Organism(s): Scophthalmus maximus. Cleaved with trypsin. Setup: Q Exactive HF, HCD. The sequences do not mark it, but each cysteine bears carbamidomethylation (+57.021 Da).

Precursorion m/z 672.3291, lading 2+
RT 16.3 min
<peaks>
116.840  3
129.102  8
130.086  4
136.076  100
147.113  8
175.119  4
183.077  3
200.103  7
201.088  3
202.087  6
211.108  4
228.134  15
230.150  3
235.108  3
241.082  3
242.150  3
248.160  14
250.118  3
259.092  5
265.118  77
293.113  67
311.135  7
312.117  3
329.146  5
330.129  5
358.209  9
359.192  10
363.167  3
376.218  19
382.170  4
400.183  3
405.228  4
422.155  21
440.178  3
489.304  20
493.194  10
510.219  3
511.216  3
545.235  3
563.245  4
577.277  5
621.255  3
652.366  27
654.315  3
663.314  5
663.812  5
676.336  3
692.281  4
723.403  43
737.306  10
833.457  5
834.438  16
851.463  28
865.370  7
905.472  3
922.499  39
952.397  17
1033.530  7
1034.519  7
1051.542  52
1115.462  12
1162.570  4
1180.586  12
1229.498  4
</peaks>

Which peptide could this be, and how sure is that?
1) YEEAQAYIQTK (99%)

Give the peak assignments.
147.113 [y1] | 248.160 [y2] | 376.218 [y3] | 489.304 [y4] | 652.366 [y5] | 723.403 [y6] | 851.463 [y7] | 922.499 [y8] | 1051.542 [y9] | 1180.586 [y10] | 293.113 [b2] | 422.155 [b3] | 493.194 [b4] | 621.255 [b5] | 129.102 [y1-H2O] | 130.086 [y1-NH3] | 230.150 [y2-H2O] | 358.209 [y3-H2O] | 359.192 [y3-NH3] | 833.457 [y7-H2O] | 834.438 [y7-NH3] | 905.472 [y8-NH3] | 1033.530 [y9-H2O] | 1034.519 [y9-NH3] | 1162.570 [y10-H2O] | 265.118 [a2] | 663.812 [precursor-NH3(2+)] | 183.077 [int(EA-H2O)] | 200.103 [int(AQ)] | 201.088 [int(EA)] | 235.108 [int(AY)] | 241.082 [int(EE-H2O)] | 242.150 [int(IQ)] | 259.092 [int(EE)] | 311.135 [int(EAQ-H2O)] | 312.117 [int(EEA-H2O)] | 329.146 [int(EAQ)] | 330.129 [int(EEA)] | 363.167 [int(QAY)] | 400.183 [int(EAQA)] | 136.076 [imm(Y)]
Further peaks fit a co-eluting peptide: INYSQCGDVMR/2 at m/z 671.80, with 175.119 [y1] | 228.134 [b2] | 405.228 [y3] | 577.277 [y5] | 737.306 [y6] | 865.370 [y7] | 952.397 [y8] | 1115.462 [y9] | 1229.498 [y10]